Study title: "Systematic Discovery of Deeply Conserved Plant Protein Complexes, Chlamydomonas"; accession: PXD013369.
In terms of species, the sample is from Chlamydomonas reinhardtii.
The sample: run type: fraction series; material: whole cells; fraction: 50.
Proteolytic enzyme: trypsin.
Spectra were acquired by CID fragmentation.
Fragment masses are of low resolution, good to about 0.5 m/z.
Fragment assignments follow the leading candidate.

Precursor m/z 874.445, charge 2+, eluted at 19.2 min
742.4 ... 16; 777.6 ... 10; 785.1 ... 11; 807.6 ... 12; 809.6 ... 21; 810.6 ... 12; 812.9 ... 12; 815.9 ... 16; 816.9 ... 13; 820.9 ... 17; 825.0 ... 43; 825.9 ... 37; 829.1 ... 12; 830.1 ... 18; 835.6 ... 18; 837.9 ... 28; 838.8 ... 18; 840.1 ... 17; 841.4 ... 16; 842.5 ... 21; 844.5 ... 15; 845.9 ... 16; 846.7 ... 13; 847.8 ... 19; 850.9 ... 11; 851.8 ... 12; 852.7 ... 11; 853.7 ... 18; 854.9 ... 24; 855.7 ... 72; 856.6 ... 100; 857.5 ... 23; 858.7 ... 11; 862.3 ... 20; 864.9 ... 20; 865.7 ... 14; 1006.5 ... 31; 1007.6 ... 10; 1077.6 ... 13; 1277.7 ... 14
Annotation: 1006.5 is y10 | 1077.6 is y11 +A | 1277.7 is y13 +AE | 742.4 is b8 | 1007.6 is y10 isotope
Candidate sequences:
1. KLSAAAEAPTSSDTVSGR (confidence 0.60)
2. another sequence or form (confidence 0.40)
Observed mass: 1746.875 Da